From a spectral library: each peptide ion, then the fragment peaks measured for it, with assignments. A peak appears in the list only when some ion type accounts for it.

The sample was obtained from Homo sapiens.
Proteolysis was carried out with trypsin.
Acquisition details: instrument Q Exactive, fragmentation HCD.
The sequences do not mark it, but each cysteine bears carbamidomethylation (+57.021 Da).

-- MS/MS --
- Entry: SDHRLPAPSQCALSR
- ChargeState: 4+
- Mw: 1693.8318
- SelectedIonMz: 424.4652
[133.043 37] "imm C(cam)"
[158.091 13] "y1-NH3"
[175.119 44] "y1"
[245.125 15] "y2-NH3"
[262.150 45] "y2"
[357.224 9] "y3-H2O"
[375.236 100] "y3"
[389.204 16] "b7(2+)"
[446.272 58] "y4"
[472.243 13] "b9-H2O(2+)"
[481.251 10] "b9(2+)"
[481.749 10] "b9(2+) M+1"
[545.276 9] "b10(2+)"
[606.302 33] "y5"
[609.316 12] "b5"
[777.399 41] "b7"
How sure: near certain, 99%